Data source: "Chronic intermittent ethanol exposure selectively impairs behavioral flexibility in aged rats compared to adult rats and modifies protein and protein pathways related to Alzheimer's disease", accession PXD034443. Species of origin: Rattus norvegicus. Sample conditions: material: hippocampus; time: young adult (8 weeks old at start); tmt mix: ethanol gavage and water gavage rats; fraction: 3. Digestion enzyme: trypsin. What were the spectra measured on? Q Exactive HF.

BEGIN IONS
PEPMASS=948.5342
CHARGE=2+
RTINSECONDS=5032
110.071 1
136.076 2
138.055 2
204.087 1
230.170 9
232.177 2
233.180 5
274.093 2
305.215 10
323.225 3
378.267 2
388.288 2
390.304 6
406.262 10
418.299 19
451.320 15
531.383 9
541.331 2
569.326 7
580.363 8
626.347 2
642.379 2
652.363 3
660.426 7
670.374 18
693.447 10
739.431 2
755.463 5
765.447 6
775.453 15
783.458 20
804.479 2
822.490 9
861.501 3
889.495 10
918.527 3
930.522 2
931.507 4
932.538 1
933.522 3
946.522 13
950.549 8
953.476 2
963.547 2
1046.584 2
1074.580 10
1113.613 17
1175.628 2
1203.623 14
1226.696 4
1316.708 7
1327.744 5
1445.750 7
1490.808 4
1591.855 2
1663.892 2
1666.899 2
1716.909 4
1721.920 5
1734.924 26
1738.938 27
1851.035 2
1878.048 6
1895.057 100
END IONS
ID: [+304.2071]-TYTIYQELEK[+304.2071], 0.99
Chemical formula: C75[13C]14H140N14[15N]4O26
Monoisotopic mass: 1895.0537 Da
Mass error: +0.1 ppm
Share of listed intensity explained: 45%
Backbone bonds with an ion: 9 of 9
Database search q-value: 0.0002
Precursor neutral mass: 1895.054 Da
Residues whose order the peaks leave open: none
Fragment annotation: 136.08 immonium Y, 305.22 tag ion, 378.27 a1, 406.26 b1, 451.32 y1, 541.33 a2, 569.33 b2, 580.36 y2, 642.38 a3, 652.36 b3-H2O, 670.37 b3, 693.45 y3, 755.46 a4, 765.45 b4-H2O, 783.46 b4, 804.48 y4-H2O, 822.49 y4, 918.53 a5, 932.54 y5-H2O, 933.52 y5-NH3, 946.52 b5, 950.55 y5, 1046.58 a6, 1074.58 b6, 1113.61 y6, 1175.63 a7, 1203.62 b7, 1226.70 y7, 1316.71 b8, 1327.74 y8, 1445.75 b9, 1490.81 y9